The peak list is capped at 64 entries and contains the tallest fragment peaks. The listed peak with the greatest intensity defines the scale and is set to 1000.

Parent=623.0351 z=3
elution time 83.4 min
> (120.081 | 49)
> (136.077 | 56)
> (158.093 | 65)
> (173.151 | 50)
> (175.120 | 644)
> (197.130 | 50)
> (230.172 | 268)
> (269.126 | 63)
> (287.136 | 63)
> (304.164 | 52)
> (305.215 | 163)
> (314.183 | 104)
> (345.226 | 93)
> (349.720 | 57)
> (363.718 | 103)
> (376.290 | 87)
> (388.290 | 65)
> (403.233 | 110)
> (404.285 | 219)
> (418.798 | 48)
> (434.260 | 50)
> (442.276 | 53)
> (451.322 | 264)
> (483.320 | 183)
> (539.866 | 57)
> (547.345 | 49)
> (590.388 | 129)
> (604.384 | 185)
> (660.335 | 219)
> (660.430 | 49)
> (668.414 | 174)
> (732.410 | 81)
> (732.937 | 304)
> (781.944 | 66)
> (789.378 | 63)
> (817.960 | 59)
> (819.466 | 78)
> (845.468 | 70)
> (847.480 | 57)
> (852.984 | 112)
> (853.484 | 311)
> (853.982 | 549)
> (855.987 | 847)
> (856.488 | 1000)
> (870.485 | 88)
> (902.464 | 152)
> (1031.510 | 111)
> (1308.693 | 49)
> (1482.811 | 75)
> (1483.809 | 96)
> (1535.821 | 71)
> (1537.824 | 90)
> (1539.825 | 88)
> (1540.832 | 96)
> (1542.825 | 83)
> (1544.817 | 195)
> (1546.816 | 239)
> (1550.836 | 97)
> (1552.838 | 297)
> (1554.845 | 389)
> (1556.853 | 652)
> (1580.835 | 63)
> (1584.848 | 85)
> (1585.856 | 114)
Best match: (tmtpro)-VK(tmtpro)ELEQEVER
How sure: high
PTMs: a TMTpro tag on the N-terminus and a TMTpro tag on K2 | Formula: C69[13C]14H141N17[15N]4O26 | Calculated monoisotopic mass: 1866.0708 Da | Precursor error: +6.8 ppm | Intensity explained: 28% | Source protein: tRNA pseudouridine(38/39) synthase (Pus3, Q9JI38) | Position in protein: 17-26 | Neutral mass: 1866.083 Da | Residues whose order the peaks leave open: none
Fragment matches: y_1-NH3 at 158.093 | y_1 at 175.120 | y_2-NH3 at 287.136 | y_2 at 304.164 | intact tag at 305.215 | a_1 at 376.290 | y_3 at 403.233 | b_1 at 404.285 | b_2++ at 418.798 | b_3++ at 483.320 | b_4++ at 539.866 | b_5++ at 604.384 | y_5 at 660.335 | b_6++ at 668.414 | y_9++ at 732.410 | b_7++ at 732.937 | y_6 at 789.378 | y_7 at 902.464 | y_8 at 1031.510

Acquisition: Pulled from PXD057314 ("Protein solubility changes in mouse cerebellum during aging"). Sample: Mus musculus. The sample: run type: fraction series; material: cerebellum; fraction: 64. Cleavage enzyme: trypsin. Data were collected with HCD fragmentation on Orbitrap Exploris 480.